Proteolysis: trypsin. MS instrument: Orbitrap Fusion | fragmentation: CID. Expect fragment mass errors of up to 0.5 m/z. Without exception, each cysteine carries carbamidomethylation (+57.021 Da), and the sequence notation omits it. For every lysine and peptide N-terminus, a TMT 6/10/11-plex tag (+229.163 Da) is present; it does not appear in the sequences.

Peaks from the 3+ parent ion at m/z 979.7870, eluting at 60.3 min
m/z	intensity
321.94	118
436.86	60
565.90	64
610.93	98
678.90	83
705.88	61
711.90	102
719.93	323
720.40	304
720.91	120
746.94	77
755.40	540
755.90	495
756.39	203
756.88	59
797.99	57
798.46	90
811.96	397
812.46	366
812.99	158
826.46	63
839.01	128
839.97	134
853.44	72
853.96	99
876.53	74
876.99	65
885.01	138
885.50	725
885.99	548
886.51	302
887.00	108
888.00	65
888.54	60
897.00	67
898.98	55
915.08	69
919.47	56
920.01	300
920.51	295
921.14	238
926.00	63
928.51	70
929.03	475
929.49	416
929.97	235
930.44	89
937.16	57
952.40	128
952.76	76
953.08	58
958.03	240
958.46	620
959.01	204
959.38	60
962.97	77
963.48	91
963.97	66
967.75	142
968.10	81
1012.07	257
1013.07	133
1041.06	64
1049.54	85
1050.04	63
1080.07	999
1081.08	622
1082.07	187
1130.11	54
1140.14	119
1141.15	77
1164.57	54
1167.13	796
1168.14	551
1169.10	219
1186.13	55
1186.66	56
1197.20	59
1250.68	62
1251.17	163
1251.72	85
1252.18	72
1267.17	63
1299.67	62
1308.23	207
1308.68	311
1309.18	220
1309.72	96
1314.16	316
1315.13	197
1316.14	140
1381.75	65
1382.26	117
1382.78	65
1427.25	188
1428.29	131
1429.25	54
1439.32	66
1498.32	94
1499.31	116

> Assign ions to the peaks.
321.94 (y2 +FR), 436.86 (y3 +D), 565.90 (y4 +E), 678.90 (y5 +L), 839.01 (y6 +C), 926.00 (y7 +S), 1080.07 (y9 +PG), 1167.13 (y10 +S), 1314.16 (y11 +M(+15.99)), 1427.25 (y12 +L), 1498.32 (y13 +A), 963.48 (y18^2), 610.93 (b3 +LMH), 839.97 (b6 +TGA), 897.00 (b7 +G), 1140.14 (b9 +DQ), 1197.20 (b10 +G), 1439.32 (b13 +GGQ), 719.93 (b13^2), 755.40 (b14^2 +A), 811.96 (b15^2 +L), 885.50 (b16^2 +M(+15.99)), 929.03 (b17^2 +S), 1251.17 (b23^2), 1308.68 (b24^2 +D), 1382.26 (b25^2 +F), 1049.54 (b20^2 or y20^2), 1081.08 (y9 13C), 1141.15 (b9 13C), 1168.14 (y10 13C), 1315.13 (y11 13C), 1428.29 (y12 13C)

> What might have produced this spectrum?
#1 LMHTGAGDQGGGQALM(+15.99)SPGSCLEDFR (secure, 98%)